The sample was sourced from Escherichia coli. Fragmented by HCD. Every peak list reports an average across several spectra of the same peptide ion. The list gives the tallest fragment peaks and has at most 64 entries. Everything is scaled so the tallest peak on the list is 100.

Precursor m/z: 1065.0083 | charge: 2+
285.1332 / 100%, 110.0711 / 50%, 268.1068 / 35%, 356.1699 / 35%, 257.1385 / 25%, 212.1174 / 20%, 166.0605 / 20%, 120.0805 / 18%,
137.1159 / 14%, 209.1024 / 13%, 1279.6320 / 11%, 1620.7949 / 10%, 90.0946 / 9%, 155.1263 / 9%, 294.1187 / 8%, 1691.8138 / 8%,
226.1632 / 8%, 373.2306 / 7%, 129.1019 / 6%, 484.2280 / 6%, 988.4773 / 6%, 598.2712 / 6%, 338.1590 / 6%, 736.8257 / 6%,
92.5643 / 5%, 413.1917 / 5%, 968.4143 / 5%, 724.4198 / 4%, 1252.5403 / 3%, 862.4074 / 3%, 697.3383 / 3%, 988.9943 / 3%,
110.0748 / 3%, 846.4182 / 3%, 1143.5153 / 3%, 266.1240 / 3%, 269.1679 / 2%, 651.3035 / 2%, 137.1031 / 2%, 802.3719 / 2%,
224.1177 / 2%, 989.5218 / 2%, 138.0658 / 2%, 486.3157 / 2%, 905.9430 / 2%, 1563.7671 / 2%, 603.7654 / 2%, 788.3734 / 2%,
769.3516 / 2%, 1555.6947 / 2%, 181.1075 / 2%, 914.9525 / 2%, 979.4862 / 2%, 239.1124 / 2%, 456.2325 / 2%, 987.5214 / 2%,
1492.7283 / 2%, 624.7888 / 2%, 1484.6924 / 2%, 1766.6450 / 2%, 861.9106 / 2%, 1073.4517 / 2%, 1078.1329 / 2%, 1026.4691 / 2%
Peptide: FHAGANVGC(cam)GR(cam)D(cam)H(cam)TLFAK
Match confidence: 85%
Also possible: anything else - 15%
PTMs: carbamidomethylation on C9, carbamidomethylation on R11, carbamidomethylation on D12 and carbamidomethylation on H13; Formula: C91H137N31O27S; Theoretical neutral mass: 2128.0021 Da; Explained intensity: 52%; Bond coverage: 6 of 17; Protein: Large ribosomal subunit protein bL27 (rpmA, P0A7L8); Order not fixed by the main ion series: F1-H2, G8-K18
Ion assignments: 285.1332 (b2), 356.1699 (b3), 413.1917 (b4), 484.2280 (b5), 598.2712 (b6), 697.3383 (b7), 129.1019 (y1-18), 338.1590 (b3-18), 257.1385 (a2), 456.2325 (a5), 181.1075 (HA-28 internal), 209.1024 (HA internal), 266.1240 (HAG internal), 110.0711 (imm. H), 120.0805 (imm. F)